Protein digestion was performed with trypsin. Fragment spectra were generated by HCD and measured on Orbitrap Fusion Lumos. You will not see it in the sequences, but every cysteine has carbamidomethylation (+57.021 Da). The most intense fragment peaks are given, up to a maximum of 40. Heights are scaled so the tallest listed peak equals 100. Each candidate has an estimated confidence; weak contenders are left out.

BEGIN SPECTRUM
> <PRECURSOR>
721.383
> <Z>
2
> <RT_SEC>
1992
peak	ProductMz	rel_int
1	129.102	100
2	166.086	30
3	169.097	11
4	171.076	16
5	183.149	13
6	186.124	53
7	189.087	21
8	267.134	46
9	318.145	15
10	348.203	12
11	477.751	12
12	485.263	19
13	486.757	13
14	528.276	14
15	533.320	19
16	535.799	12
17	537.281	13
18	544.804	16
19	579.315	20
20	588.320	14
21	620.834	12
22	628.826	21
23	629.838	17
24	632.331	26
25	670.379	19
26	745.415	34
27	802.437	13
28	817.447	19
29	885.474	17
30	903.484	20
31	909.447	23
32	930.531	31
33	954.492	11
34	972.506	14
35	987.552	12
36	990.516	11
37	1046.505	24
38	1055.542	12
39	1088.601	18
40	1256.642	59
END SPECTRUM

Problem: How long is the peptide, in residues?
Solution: 13 residues.

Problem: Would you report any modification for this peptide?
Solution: Modifications to report: none.

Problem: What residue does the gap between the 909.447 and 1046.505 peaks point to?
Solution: The separation is 137.058, consistent with histidine (H) at residue mass 137.059.

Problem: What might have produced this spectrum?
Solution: {"GKPIHHFLGTSTF": "secure"}

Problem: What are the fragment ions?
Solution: 1256.642 [y11]; 186.124 [b2]; 267.134 [y2]; 745.415 [int. PIHHFL]; 930.531 [b8]; 166.086 [y1]; 632.331 [int. PIHHF]; 1046.505 [y9]; 909.447 [y8]; 189.087 [int. TS]; 628.826 [y11++]; 579.315 [b11-H2O++]; 670.379 [b6]; 533.320 [b5]; 817.447 [b7]; 485.263 [int. PIHH]; 1088.601 [b10]; 629.838 [b12-H2O++]; 544.804 [b10++]; 171.076 [int. TS-H2O]; 588.320 [b11++]; 535.799 [b10-H2O++]; 987.552 [b9]; 348.203 [int. PIH]; 169.097 [b2-NH3]

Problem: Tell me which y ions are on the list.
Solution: y1, y2, y8, y9 and y11.